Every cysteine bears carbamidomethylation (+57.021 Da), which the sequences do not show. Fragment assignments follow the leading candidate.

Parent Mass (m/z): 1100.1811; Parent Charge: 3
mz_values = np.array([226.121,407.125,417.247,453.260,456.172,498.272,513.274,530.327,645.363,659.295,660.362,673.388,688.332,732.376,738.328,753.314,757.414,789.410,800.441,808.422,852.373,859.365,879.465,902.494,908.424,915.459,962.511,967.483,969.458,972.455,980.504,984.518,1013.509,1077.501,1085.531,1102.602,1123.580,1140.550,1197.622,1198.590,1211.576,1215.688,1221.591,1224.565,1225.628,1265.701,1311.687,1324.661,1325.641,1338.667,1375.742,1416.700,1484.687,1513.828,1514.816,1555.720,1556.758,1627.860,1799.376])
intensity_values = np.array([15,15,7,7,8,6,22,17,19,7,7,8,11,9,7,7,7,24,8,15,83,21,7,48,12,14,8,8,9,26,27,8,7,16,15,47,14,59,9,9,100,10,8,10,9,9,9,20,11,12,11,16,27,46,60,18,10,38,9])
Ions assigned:
417.247	y3
530.327	y4
645.363	y5
808.422	y6
879.465	y7
980.504	y8
1140.550	y9
1211.576	y10
1324.661	y11
1484.687	y12
1555.720	y13
407.125	b4
859.365	b8
972.455	b9
1085.531	b10
962.511	y8-H2O
1325.641	y23-NH3 2+
Candidates, best first: {"SM[Oxidation]GDPQQVILCGIEAQACIACTAYDLLER": "secure, 99%"}
Modified residues: oxidation on M2
Precursor error: +2.3 ppm
Bond coverage: 15 of 28
Source protein: Isochorismatase domain-containing protein 2 (isoc2, A0JME6)
Taxon: Danio rerio
Observed mass: 3297.521 Da
Stretches of unproven order: S1-D4, P5-V8, C11-Q16, L27-R29

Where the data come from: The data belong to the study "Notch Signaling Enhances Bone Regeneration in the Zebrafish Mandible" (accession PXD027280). Sample organism: Danio rerio. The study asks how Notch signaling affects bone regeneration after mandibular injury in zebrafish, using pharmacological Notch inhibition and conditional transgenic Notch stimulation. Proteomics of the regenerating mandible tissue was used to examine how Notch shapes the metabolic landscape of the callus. The enzyme used for digestion was trypsin. For these measurements the instrument was Q Exactive HF. Where isotope peaks gave a fragment's charge, it was converted to its singly charged m/z.